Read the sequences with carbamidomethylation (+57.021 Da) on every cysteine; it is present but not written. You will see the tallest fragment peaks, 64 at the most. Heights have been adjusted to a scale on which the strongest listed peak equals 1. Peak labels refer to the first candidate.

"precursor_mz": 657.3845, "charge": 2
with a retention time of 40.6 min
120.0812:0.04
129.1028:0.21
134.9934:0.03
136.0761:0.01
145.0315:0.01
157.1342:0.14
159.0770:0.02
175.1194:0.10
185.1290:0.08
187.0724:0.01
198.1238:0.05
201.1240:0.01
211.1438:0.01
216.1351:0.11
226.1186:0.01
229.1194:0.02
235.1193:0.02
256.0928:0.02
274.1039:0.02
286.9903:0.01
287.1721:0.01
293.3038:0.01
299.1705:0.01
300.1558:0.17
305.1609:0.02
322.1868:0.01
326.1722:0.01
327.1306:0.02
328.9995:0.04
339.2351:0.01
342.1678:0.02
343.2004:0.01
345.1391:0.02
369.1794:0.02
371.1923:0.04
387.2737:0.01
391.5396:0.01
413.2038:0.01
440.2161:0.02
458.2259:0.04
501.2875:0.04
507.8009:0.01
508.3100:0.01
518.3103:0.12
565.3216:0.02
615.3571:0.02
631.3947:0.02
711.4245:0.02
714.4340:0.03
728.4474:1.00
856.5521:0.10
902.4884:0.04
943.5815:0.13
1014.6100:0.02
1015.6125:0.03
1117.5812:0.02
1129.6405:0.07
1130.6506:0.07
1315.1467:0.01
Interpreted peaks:
y1 +R 175.1194
y2 +F 322.1868
y4 +PV 518.3103
y5 +L 631.3947
y6 +P 728.4474
y7 +K 856.5521
y8 +S 943.5815
y9 +A 1014.6100
y10 +D 1129.6405
y10++ 565.3216
b2 +AL 185.1290
b3 +D 300.1558
b4 +A 371.1923
b5 +S 458.2259
y2-NH3 305.1609
y4-NH3 501.2875
y6-NH3 711.4245
b5-H2O 440.2161
a2 157.1342
a4 343.2004
int. AS 159.0770
int. DA 187.0724
int. SK-H2O 198.1238
int. LD-CO 201.1240
int. PL 211.1438
int. SK 216.1351
int. LD 229.1194
int. DAS-H2O 256.0928
int. DAS 274.1039
int. ASK 287.1721
immonium F 120.0812
y9 13C 1015.6125
y10 13C 1130.6506
Sequences that fit:
- ALDASKPLPVFR (near certain, 99%)
Formula: C61H100N16O16; Calculated mass: 1312.7503 Da; Error: +3.1 ppm; Matched intensity: 80%; Bonds covered: 9 of 11; Protein match: Enhancer of polycomb homolog 1 (EPC1, Q9H2F5); Protein positions: 10-21; Residues the ladder does not order: A1-L2, P9-V10

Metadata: The sample was taken from Homo sapiens. Digestion: trypsin. Acquired with HCD fragmentation.